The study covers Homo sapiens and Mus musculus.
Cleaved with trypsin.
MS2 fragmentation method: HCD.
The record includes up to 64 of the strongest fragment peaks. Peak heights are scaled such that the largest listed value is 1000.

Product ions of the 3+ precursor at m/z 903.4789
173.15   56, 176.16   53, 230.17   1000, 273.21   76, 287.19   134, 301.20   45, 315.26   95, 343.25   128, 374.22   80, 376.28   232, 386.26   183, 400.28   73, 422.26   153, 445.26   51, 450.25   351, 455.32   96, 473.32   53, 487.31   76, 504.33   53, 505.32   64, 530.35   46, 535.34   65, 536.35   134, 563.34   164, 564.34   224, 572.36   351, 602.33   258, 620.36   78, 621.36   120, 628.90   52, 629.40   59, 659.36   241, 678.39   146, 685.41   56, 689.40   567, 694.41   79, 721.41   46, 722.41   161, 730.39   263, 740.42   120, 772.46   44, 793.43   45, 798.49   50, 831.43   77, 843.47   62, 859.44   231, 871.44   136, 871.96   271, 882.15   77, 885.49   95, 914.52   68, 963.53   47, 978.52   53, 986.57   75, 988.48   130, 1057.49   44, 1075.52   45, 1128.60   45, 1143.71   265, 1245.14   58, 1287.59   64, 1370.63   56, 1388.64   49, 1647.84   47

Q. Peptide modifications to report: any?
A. Yes, it carries a TMT 6/10/11-plex tag on the N-terminus, oxidation on M10, a TMT 6/10/11-plex tag on K15 and a TMT 6/10/11-plex tag on K19.

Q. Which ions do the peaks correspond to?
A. 376.28 y1 +K[+229.1629], 505.32 y2 +E, 689.40 y4 +PS, 1143.71 y6 +PK[+229.1629], 572.36 y6^2, 628.90 y7^2 +L, 343.25 b1 +[+229.1629]-L, 400.28 b2 +G, 487.31 b3 +S, 602.33 b4 +D, 659.36 b5 +G, 730.39 b6 +A, 859.44 b7 +E, 988.48 b8 +E, 1075.52 b9 +S, 1057.49 b9-H2O, 1287.59 b11-CH4SO, 1388.64 b12-CH4SO, 315.26 a1, 882.15 precursor-CH4SO^3, 230.17 tag ion

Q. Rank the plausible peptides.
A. [+229.1629]-LGSDGAEESM[+15.9949]ETLPK[+229.1629]PSEK[+229.1629] (almost certain)

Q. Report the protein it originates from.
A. Nucleolar RNA helicase 2 (Ddx21, Q9JIK5, Mus musculus), residues 11 to 29.

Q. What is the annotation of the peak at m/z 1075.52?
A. Peak at m/z 1075.52, assigned b9: the first 9 residues (LGSDGAEES), charge 1+.

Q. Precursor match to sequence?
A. The error is -1.7 ppm, given a calculated m/z of 903.4804.

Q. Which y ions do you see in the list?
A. y1, y2, y4, y6 and y7.